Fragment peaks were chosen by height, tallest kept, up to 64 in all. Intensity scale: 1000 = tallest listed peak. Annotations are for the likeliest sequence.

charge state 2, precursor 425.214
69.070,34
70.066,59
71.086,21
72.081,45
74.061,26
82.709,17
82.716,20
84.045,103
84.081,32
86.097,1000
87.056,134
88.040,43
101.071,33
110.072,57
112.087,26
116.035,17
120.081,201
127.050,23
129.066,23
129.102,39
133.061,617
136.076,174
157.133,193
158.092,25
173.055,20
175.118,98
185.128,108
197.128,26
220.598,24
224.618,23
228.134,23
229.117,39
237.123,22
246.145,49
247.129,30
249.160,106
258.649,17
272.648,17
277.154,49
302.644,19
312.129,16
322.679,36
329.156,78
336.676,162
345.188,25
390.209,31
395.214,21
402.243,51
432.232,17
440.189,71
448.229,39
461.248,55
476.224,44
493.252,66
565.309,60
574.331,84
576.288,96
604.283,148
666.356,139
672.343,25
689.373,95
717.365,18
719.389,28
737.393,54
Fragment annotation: {"y1 +N": 133.061, "y2 +L": 246.145, "b2 +GD": 173.055, "b3 +R": 329.156, "b4 +F": 476.224, "b5 +Q": 604.283, "b5^2": 302.644, "b6 +L": 717.365, "y1-NH3": 116.035, "y2-H2O": 228.134, "y2-NH3": 229.117, "b3-NH3": 312.129, "a4": 448.229, "a5": 576.288, "a6": 689.373, "RFQ internal": 432.232, "Q-NH3 immonium": 84.045, "L/I immonium": 86.097, "N immonium": 87.056, "D immonium": 88.040, "Q immonium": 101.071, "R-NH3 immonium": 112.087, "F immonium": 120.081}
Assignment: GDRFQLN
Est. probability: 99%
Mods: none
Elemental formula: C36H56N12O12
Share of listed intensity explained: 56%
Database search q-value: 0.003
Stretches of unproven order: G1-D2

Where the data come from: Source organism: Coriolopsis gallica. The study tests whether the white-rot fungus Coriolopsis gallica degrades the fluoroquinolone antibiotic levofloxacin and which secreted enzymes may be involved. Secretomes of liquid cultures grown with or without levofloxacin (biological triplicates) were compared by shotgun proteomics. Recorded for this sample: strain: CLBE55 (BRFM 3473); material: culture supernatant (secretome); medium: M7 medium with 300 µM CuSO4. Digestion enzyme: trypsin. The experiment used Q Exactive HF as its mass spectrometer.